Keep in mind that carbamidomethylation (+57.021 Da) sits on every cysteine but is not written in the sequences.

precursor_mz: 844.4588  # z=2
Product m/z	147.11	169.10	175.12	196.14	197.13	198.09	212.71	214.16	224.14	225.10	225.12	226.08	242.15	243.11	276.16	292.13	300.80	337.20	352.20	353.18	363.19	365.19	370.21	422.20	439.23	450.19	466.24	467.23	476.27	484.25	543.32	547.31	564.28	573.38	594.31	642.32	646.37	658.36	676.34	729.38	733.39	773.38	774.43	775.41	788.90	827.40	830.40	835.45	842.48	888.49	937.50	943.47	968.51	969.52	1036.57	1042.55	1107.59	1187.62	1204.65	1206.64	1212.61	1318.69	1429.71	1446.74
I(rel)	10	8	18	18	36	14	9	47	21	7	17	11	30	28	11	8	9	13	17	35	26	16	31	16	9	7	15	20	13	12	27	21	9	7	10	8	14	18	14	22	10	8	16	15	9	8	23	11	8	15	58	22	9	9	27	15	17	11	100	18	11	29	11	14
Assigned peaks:
147.11: y1 +K
276.16: y2 +E
363.19: y3 +S
476.27: y4 +L
547.31: y5 +A
646.37: y6 +V
774.43: y7 +Q
937.50: y8 +Y
1036.57: y9 +V
1107.59: y10 +A
1204.65: y11 +P
1318.69: y12 +N
1446.74: y13 +Q
242.15: b2 +QL
370.21: b3 +Q
484.25: b4 +N
1042.55: b9
1187.62: y11-NH3
594.31: y11-NH3 2+
1429.71: y13-NH3
224.14: b2-H2O
225.12: b2-NH3
352.20: b3-H2O
353.18: b3-NH3
466.24: b4-H2O
467.23: b4-NH3
564.28: b5-NH3
733.39: b7-H2O
214.16: a2
835.45: precursor-H2O 2+
169.10: PA internal
243.11: QN internal
292.13: YQ internal
658.36: PAVYQV internal
Ranked matches: {"QLQNPAVYQVALSEK": "secure"}
Elemental formula: C75H122N20O24; Monoisotopic mass: 1686.8941 Da; Error: +5.3 ppm; Explained intensity: 64%; Cleavages seen: 13 of 14; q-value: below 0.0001; Precursor neutral mass: 1686.903 Da

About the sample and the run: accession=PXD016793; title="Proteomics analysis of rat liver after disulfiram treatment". The biological source of the sample is Rattus norvegicus. The sample: strain: Sprague-Dawley; material: liver; treatment: none (standard diet alone); dose: 0 mg/kg body weight; medium: standard diet; time: 12 weeks. For digestion, trypsin was used. Instrument: Q Exactive (fragmentation by HCD).